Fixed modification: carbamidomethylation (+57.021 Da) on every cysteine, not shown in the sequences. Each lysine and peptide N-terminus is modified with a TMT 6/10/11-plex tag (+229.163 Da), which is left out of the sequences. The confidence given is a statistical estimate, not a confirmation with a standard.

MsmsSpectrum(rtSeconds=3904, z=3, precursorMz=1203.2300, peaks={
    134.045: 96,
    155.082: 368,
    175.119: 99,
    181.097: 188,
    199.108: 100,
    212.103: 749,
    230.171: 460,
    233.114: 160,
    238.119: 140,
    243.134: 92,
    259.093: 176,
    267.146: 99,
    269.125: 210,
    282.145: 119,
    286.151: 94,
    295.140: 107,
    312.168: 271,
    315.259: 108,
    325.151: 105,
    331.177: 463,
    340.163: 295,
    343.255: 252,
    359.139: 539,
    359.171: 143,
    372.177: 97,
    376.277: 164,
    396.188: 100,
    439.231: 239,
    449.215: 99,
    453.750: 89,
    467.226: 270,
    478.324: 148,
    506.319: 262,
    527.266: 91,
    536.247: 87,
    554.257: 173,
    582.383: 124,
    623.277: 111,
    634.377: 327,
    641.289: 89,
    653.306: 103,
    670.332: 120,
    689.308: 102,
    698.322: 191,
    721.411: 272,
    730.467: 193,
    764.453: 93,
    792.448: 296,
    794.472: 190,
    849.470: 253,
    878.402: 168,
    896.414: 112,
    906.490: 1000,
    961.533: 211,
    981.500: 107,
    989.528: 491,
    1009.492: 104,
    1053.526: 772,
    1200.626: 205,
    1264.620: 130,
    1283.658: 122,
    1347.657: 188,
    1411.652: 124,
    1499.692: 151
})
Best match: LYQSAGGM(+15.99)PGGM(+15.99)PGGFPGGGAPPSGGASSGPTIEEVD
Match confidence: high
Modifications: oxidation on M8 and oxidation on M12
Molecular formula: C151[13C]4H236N39[15N]O55S2
Calculated mass: 3606.6446 Da
Error: +6.5 ppm
Intensity explained: 61%
Protein's organism: Mus musculus
Measured neutral mass: 3606.668 Da
Order not shown by the fragments: P9-G11, P13-A21, P22-E35
Ions assigned: y1 at 134.045; y2 at 233.114; y16 at 1499.692; b1 at 343.255; b2 at 506.319; b3 at 634.377; b4 at 721.411; b5 at 792.448; b6 at 849.470; b7 at 906.490; b8 at 1053.526; b11 at 1264.620; b12 at 1411.652; b8-CH4SO at 989.528; b11-CH4SO at 1200.626; b12-CH4SO at 1347.657; a1 at 315.259; a2 at 478.324; a5 at 764.453; int. PGG at 212.103; int. PGGG at 269.125; int. PPS at 282.145; int. PGGGA at 340.163; int. GGM(+15.99)P at 359.139; int. PGGF at 359.171; int. IEE at 372.177; int. PPSGG at 396.188; int. PPSGGA at 467.226; intact tag at 230.171

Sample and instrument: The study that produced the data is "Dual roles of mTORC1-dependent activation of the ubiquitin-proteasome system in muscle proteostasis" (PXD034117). The sample material stems from Mus musculus. Sample details: material: skeletal muscle. The digestion used trypsin. The mass spectrometer used for acquisition was Q Exactive HF.